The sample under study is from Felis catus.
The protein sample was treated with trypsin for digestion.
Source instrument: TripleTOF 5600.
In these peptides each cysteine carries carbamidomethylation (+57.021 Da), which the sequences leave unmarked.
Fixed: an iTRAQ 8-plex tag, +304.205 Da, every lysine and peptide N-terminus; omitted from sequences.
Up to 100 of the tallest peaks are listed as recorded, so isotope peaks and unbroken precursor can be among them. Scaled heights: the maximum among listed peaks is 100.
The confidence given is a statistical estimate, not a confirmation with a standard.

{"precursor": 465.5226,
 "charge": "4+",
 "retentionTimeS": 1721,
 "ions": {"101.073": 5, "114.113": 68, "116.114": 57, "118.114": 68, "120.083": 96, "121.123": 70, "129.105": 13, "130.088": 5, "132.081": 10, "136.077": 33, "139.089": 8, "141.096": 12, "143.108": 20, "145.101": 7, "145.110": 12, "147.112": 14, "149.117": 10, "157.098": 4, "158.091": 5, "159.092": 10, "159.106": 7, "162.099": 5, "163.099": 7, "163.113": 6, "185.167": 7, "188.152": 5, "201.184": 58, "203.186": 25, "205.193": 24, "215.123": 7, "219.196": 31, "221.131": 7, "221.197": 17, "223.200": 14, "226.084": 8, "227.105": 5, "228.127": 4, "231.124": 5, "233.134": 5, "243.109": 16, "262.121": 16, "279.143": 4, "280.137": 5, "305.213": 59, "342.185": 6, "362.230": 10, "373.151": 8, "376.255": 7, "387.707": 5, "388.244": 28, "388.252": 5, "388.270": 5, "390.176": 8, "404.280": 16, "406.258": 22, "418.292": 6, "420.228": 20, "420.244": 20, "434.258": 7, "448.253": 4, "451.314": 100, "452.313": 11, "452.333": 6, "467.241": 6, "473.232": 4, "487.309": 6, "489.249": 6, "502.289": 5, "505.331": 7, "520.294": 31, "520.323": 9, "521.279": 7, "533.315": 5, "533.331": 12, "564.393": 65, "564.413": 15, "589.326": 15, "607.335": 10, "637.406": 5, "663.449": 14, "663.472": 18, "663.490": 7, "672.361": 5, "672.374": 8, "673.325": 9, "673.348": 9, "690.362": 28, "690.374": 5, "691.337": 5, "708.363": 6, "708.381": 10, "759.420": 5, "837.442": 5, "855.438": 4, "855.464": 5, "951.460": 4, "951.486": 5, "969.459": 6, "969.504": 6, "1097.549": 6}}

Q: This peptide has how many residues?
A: It has 11 residues.

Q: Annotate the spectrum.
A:
  114.113 reporter
  116.114 reporter
  118.114 reporter
  305.213 whole tag
  390.176 int(FNQ)
  406.258 b1+
  451.314 y1+
  502.289 b2-H2O+
  520.294 b2+
  564.393 y2+
  589.326 b3-H2O+
  607.335 b3+
  663.472 y3+
  690.374 b4-H2O+
  708.381 b4+
  837.442 b5-H2O+
  855.464 b5+
  951.486 b6-H2O+
  969.504 b6+
  1097.549 b7+

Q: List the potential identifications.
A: TNSTFNQVVLK - 99%

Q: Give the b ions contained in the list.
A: b1, b2, b3, b4, b5, b6 and b7.